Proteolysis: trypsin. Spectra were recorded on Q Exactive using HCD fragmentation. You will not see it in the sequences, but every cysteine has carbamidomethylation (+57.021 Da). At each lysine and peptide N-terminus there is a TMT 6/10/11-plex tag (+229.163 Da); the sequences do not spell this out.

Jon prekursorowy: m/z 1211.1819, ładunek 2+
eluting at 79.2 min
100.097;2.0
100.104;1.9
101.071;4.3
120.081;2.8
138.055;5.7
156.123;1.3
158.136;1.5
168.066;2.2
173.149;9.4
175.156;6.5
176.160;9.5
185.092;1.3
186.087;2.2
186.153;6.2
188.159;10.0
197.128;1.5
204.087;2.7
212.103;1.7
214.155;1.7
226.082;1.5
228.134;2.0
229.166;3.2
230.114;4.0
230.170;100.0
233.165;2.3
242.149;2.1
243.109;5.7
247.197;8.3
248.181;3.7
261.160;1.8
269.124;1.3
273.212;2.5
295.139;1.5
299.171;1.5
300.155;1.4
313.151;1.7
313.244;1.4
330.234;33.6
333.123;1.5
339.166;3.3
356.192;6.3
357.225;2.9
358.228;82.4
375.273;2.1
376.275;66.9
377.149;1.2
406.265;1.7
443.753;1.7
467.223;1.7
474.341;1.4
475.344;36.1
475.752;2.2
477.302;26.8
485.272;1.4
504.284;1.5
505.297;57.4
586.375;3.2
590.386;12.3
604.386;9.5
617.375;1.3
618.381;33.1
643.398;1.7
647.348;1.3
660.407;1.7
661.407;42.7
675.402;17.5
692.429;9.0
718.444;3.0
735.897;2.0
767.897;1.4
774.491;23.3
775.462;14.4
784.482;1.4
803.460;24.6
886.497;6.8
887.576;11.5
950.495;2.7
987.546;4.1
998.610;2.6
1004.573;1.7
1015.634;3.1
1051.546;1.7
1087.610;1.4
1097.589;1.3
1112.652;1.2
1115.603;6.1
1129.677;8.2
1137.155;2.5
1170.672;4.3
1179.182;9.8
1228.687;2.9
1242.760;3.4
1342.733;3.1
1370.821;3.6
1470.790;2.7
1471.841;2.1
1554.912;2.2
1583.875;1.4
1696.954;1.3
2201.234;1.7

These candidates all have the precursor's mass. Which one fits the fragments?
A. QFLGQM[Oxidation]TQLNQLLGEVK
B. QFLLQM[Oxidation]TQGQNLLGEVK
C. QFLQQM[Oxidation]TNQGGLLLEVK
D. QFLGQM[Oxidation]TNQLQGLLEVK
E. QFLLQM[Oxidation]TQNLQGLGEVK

Answer: A

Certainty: almost certain
Explained peaks: tag ion = 230.170; b1 = 358.228; y1 = 376.275; b2 = 505.297; y4 = 661.407; y2 = 475.344; a1 = 330.234; b3 = 618.381; a2 = 477.302; b5 = 803.460; y5 = 774.491; b4 = 675.402; a5 = 775.462; a3 = 590.386; y6 = 887.576; precursor-CH4SO²⁺ = 1179.182; y3 = 604.386; y8 = 1129.677; b6-CH4SO = 886.497; int QLN = 356.192; b8-CH4SO = 1115.603; int NQ = 243.109; imm(Q) = 101.071; b7-CH4SO = 987.546; int TQ = 230.114; y10 = 1370.821; y9 = 1242.760; y3-H2O = 586.375; y7 = 1015.634; b10-CH4SO = 1342.733; b9-CH4SO = 1228.687; imm(F) = 120.081; b6 = 950.495; b11-CH4SO = 1470.790; y7-NH3 = 998.610; int FL-CO = 233.165; y12-CH4SO = 1554.912; int GQ = 186.087; int QL = 242.149; int LN = 228.134; int FL = 261.160; int QL-CO = 214.155; int TQ-H2O = 212.103; b7 = 1051.546; y4-H2O = 643.398; int LGQ = 299.171; int GQM[Oxidation] = 333.123; b12-CH4SO = 1583.875; int LGE = 300.155; b13-CH4SO = 1696.954; y8-NH3 = 1112.652; int QM[Oxidation]T = 377.149